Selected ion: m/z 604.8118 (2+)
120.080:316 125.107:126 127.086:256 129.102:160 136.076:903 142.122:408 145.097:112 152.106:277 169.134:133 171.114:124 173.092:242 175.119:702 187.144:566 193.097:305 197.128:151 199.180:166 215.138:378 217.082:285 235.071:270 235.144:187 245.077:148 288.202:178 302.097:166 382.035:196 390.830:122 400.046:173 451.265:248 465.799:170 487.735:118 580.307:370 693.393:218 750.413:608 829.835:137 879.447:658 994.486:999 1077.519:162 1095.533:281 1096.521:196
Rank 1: LTDEGIEYLR
Confidence: 0.99
Formula: C53H85N13O19 | Explained intensity: 64% | Backbone bonds with an ion: 9 of 9 | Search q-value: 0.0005 | Source protein: S10e ribosomal protein (PTSG_08536, F2UJZ0) | Protein's organism: Salpingoeca rosetta
Fragment assignments: 136.08 is imm. Y, 171.11 is internal GI, 175.12 is y1, 187.14 is a2, 197.13 is b2-H2O, 215.14 is b2, 217.08 is internal TD, 245.08 is internal DE, 288.20 is y2, 302.10 is internal DEG, 451.27 is y3, 580.31 is y4, 693.39 is y5, 750.41 is y6, 879.45 is y7, 994.49 is y8, 1077.52 is y9-H2O, 1095.53 is y9

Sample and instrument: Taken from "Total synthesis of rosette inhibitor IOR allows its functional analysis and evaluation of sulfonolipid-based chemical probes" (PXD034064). Enzyme used for proteolysis: trypsin.